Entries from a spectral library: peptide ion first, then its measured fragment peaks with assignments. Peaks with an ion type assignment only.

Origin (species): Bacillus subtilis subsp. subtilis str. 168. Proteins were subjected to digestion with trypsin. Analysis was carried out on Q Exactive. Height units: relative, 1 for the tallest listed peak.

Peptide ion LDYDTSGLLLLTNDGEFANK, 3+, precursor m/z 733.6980
BEGIN PEAKS
120.081/0.79 (F immonium)
129.103/0.74 (y1-H2O)
130.087/0.22 (y1-NH3)
136.076/1.00 (Y immonium)
147.113/0.33 (y1)
201.124/0.54 (a2)
215.140/0.15 (int(LT))
229.120/0.32 (b2)
261.157/0.36 (y2)
332.194/0.34 (y3)
479.265/0.28 (y4)
665.330/0.27 (y6)
847.372/0.22 (b8-H2O)
865.389/0.24 (b8)
894.392/0.22 (y8)
978.466/0.14 (b9)
995.449/0.35 (y9)
1108.545/0.22 (y10)
END PEAKS
Estimated probability: 99%

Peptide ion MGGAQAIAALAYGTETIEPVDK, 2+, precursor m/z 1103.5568
BEGIN PEAKS
129.103/0.08 (y1-H2O)
136.077/0.03 (Y immonium)
147.113/0.09 (y1)
186.087/0.09 (int(GGA))
200.104/0.14 (int(AQ))
215.139/0.04 (int(TI))
231.098/0.04 (int(TE))
246.091/0.12 (b3)
256.167/0.06 (int(AIA))
257.126/0.08 (int(GAQ))
262.140/0.20 (y2)
289.132/0.08 (a4)
312.156/0.06 (int(PVD))
313.188/0.07 (int(QAI))
314.146/0.11 (int(GGAQ))
317.128/0.14 (b4)
327.204/0.04 (int(AIAA))
428.160/0.21 (b5-NH3)
445.186/0.12 (b5)
458.261/1.00 (y4)
499.198/0.09 (b6-NH3)
516.223/0.26 (b6)
569.295/0.25 (y5-H2O)
587.309/0.26 (y5)
629.301/0.12 (b7)
683.317/0.05 (b8-NH3)
700.352/0.18 (b8)
771.379/0.20 (b9)
801.434/0.08 (y7)
884.467/0.09 (b10)
1088.548/0.31 (y10)
1251.601/0.36 (y11)
1276.622/0.06 (b14)
1322.639/0.41 (y12)
1435.728/0.08 (y13)
1506.784/0.19 (y14)
1577.821/0.28 (y15)
1690.892/0.10 (y16)
END PEAKS
Estimated probability: 99%